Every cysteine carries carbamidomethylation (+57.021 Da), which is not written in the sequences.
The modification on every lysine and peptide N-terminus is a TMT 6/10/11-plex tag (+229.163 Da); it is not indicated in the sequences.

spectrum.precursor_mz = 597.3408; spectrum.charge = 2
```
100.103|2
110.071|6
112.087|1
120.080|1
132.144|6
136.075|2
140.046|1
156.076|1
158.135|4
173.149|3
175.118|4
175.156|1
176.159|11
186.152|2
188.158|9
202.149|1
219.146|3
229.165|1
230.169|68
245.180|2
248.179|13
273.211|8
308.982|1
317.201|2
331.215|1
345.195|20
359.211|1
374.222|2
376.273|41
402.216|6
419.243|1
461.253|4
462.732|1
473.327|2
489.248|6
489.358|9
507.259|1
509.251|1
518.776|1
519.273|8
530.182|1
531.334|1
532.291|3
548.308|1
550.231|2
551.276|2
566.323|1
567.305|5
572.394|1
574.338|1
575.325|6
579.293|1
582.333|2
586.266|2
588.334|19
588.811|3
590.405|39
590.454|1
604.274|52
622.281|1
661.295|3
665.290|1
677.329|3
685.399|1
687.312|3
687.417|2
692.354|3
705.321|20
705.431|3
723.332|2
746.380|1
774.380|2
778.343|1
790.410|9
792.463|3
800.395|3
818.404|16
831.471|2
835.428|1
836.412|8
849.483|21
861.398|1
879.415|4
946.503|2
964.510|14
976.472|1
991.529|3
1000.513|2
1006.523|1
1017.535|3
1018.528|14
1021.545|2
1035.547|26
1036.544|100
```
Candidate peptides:
#1 DGSDTIK (almost certain)
Precursor error: -2.9 ppm
Backbone bonds with an ion: 6 of 6
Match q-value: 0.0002
From protein: K Homology domain-containing protein (NEMVEDRAFT_v1g211503, A7SFJ6)
Protein positions: 170-176
Precursor neutral mass: 1192.667 Da
Order not fixed by the main ion series: none
Fragment annotation:
* 376.273 = y1
* 489.358 = y2
* 590.405 = y3
* 705.431 = y4
* 792.463 = y5
* 849.483 = y6
* 345.195 = b1
* 402.216 = b2
* 489.248 = b3
* 604.274 = b4
* 705.321 = b5
* 818.404 = b6
* 572.394 = y3-H2O
* 687.417 = y4-H2O
* 831.471 = y6-H2O
* 586.266 = b4-H2O
* 687.312 = b5-H2O
* 800.395 = b6-H2O
* 317.201 = a1
* 374.222 = a2
* 461.253 = a3
* 677.329 = a5
* 790.410 = a6
* 588.334 = p-H2O^2+
* 230.169 = whole tag

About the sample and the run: Source organism: Nematostella vectensis. Mesoglea decellularized with N-lauryl-sarcosinate and water washes; proteins solubilized in 1 M DTT at 90 °C, TCA precipitated, SP3 trypsin digestion, TMT10plex labelling pooled as TMT9plex, offline high pH RP fractionation, LC-MS/MS on Q Exactive. Sample conditions: material: decellularized mesoglea (extracellular matrix). The protease here was trypsin. The mass spectrometer was Q Exactive.